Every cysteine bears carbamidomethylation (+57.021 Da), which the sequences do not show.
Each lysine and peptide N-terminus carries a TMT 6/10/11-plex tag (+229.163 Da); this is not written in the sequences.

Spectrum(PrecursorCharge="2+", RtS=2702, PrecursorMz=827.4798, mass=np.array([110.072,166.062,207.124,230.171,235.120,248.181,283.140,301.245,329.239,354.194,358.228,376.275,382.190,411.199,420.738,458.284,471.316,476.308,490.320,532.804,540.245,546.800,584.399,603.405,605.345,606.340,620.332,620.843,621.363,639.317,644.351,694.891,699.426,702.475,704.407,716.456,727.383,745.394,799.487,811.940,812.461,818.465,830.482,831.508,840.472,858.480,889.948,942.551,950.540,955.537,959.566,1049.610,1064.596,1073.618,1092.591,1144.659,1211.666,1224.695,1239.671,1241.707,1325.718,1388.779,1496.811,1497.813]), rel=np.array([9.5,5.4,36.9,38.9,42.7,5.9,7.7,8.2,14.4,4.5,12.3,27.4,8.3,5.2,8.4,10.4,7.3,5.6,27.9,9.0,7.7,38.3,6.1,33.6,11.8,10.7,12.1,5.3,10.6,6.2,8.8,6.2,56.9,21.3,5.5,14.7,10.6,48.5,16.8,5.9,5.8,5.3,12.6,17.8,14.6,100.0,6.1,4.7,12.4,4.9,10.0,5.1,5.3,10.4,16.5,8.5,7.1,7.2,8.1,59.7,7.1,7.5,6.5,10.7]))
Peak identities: 376.275 (y1); 950.540 (y7); 1049.610 (y8); 1325.718 (y10); 329.239 (b1); 476.308 (b2); 605.345 (b3); 301.245 (a1); 818.465 (parent-H2O++); 230.171 (tag ion)
Putative peptide: VFEVSASSLEK
Posterior probability: 0.90
Mods: only the fixed ones; Chemical formula: C69[13C]8H126N14[15N]2O23; Calculated monoisotopic mass: 1652.9391 Da; Error: +3.6 ppm; Intensity explained: 14%; Backbone bonds with an ion: 5 of 10; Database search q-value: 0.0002; Precursor neutral mass: 1652.945 Da; Residues the ladder does not order: S5-E10
Likely co-fragmented peptide: LDGETIPHFPANQEVLNK, 3+, precursor 827.46. Ions: 458.284 (b2); 490.320 (y2); 603.405 (y3); 644.351 (b4); 702.475 (y4); 745.394 (b5); 858.480 (b6); 955.537 (b7); 1073.618 (y7); 1092.591 (b8); 1144.659 (y8); 1241.707 (y9); 1388.779 (y10)

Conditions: Sample organism: Rattus norvegicus. Experimental condition: material: adenohypophysis; multiplexed conditions: negative control and GnRH (gonadorelin) treated. Enzyme used for proteolysis: trypsin. Data were collected with HCD fragmentation on Q Exactive HF.